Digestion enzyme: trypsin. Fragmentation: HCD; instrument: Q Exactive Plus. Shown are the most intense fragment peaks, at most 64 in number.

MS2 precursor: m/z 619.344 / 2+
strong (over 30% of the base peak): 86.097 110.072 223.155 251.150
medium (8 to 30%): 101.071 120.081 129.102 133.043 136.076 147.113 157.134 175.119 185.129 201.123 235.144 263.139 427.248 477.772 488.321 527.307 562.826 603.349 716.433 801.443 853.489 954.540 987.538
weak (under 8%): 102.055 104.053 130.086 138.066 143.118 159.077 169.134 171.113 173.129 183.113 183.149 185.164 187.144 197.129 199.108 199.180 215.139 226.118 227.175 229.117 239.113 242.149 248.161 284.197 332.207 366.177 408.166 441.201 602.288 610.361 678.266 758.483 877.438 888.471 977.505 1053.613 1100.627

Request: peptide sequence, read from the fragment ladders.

The precursor sits at m/z 619.344 with charge 2+, so the neutral mass is 1236.673 Da.

For the y series, read from the C-terminus and start from water plus a proton (19.018):
y1 147.113: +128.095 = K
y2 248.161: +101.048 = T
y? 801.443: +553.282 = an unread stretch
y? 888.471: +87.028 = S
y? 987.538: +99.067 = V
y? 1100.627: +113.089 = L/I
What remains between the final y ion and the whole peptide (MH+)? 137.05 = H

Reading the b ions from the N-terminus, with a proton (1.007) as the start:
b2 251.150: +250.143 = perhaps H + L/I (order unknown)
b? 877.438: +626.288 = an unread stretch
The last b ion falls 342.23 short of MH+ minus water, which corresponds to an unread stretch

The complement of y 801.443 lies 440.19 from b 877.438: an unread stretch
The complement of y 248.161 lies 113.09 from b 877.438: L/I

Combined: HLVS[gap 440.19]LTK. These steps give only the mass of each gap. I and L are not distinguished.

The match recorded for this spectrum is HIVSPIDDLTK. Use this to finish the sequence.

PIDD weighs 440.191, for the gap of 440.19.
Peptide mass: 1236.671 Da (calculated).

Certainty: confident
Assignments: immonium L/I 86.10, immonium H 110.07, y1-H2O 129.10, y1-NH3 130.09, y1 147.11, a2 223.16, y2 248.16, b2 251.15, b3-H2O 332.21, int PIDD 441.20, y7 801.44, b8 877.44, y8 888.47, y9 987.54, y10 1100.63